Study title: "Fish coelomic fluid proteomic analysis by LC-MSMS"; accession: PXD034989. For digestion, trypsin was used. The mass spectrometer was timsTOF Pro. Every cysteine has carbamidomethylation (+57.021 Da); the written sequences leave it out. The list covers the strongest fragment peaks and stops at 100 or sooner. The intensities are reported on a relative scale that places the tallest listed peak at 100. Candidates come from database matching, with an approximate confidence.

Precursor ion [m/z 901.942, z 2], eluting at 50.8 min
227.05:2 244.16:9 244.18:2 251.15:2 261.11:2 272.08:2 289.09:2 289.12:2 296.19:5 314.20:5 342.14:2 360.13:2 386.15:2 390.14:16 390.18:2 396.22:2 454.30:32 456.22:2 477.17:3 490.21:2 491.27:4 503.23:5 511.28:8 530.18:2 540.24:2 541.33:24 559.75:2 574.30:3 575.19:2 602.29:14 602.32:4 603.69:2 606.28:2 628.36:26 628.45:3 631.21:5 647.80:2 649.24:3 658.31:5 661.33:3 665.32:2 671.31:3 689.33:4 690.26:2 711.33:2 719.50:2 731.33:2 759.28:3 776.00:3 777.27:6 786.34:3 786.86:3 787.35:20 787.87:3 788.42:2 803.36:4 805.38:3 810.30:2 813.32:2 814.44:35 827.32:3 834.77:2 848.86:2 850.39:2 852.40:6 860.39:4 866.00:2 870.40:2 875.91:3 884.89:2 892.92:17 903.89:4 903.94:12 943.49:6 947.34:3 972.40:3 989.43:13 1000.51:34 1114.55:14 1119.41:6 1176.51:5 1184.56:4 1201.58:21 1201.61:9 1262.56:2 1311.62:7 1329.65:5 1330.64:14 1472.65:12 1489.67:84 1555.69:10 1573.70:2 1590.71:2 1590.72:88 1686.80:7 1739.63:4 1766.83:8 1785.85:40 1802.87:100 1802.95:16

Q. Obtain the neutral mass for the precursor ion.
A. 1801.869 Da, calculated as (m/z − 1.00728) × 2.

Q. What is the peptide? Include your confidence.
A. {"VITCQSNGEWSSPLPK": "99%"}

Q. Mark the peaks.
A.
  1802.87 precursor
  1590.72 y14
  1489.67 y13
  814.44 y7
  1000.51 y9
  454.30 y4
  628.36 y6
  541.33 y5
  1201.58 y11
  787.35 y14-NH3^2+
  892.92 precursor-H2O^2+
  390.14 int TCQ
  1114.55 y10
  602.29 b5
  989.43 b9
  1472.65 y13-NH3
  244.16 y2
  1311.62 y12-H2O
  1686.80 y15-NH3
  852.40 y15^2+
  943.49 y8
  296.19 b3-H2O
  314.20 b3
  1329.65 y12
  860.39 b8
  803.36 b7
  689.33 b6
  1184.56 y11-NH3
  477.17 int TCQS
  786.86 y14-H2O^2+
  661.33 a6
  574.30 a5
  786.34 b7-NH3
  972.40 b9-NH3
  671.31 b6-H2O
  665.32 y12^2+
  1573.70 y14-NH3
  456.22 b4-H2O
  1262.56 b11

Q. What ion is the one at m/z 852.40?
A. For m/z 852.40, the assignment is y15^2+: the last 15 residues (ITCQSNGEWSSPLPK), charge 2+.

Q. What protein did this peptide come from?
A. Complement factor H like 4 (T1RTM2, Carassius auratus), residues 53 to 68.

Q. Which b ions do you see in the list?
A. b3, b5, b6, b7, b8, b9 and b11.